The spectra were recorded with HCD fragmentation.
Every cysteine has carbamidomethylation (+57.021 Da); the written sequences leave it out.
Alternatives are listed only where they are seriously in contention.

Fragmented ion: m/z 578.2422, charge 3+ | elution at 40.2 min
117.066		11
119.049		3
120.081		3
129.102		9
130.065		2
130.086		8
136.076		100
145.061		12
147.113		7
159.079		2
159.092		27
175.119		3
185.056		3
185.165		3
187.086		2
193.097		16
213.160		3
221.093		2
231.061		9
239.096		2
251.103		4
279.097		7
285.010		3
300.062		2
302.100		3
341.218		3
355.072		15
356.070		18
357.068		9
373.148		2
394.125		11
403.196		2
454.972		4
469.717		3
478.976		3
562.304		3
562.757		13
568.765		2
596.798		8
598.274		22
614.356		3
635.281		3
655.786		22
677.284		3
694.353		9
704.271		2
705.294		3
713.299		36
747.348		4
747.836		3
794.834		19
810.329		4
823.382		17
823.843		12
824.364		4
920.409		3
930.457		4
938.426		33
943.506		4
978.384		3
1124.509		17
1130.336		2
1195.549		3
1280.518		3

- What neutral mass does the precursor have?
  1731.705 Da, obtained as 3 × (m/z − 1.00728).

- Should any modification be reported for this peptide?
  Yes. On the peptide: deamidation on Q9.

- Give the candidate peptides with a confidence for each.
    SGYDDAWDQ(deam)DRFEK - 99%

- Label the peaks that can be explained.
  - 117.066: a2
- 120.081: Imm-F
- 129.102: y1-18
- 130.086: y1-17
- 136.076: Imm-Y
- 145.061: b2
- 147.113: y1
- 159.092: Imm-W
- 193.097: int. GY-28
- 221.093: int. GY
- 231.061: int. DD
- 251.103: int. YD-28
- 279.097: int. YD
- 302.100: int. DDA
- 394.125: int. YDD
- 403.196: y6-18^2+
- 469.717: y7^2+
- 562.304: y4-17
- 562.757: y8^2+
- 598.274: y9^2+
- 655.786: y10^2+
- 694.353: y5
- 713.299: y11^2+
- 794.834: y12^2+
- 823.382: y6
- 920.409: y7-18
- 938.426: y7
- 1124.509: y8
- 1195.549: y9

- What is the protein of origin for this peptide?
  DNA-directed RNA polymerases I and III subunit RPAC1 (POLR1C, O15160), residues 34 to 47.

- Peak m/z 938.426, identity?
  The peak at m/z 938.426 comes from y7, that is, the last 7 residues (DQDRFEK), charge 1+.

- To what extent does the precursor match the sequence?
  Error +2.0 ppm vs. calculated m/z 578.2410.

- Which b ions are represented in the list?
  b2.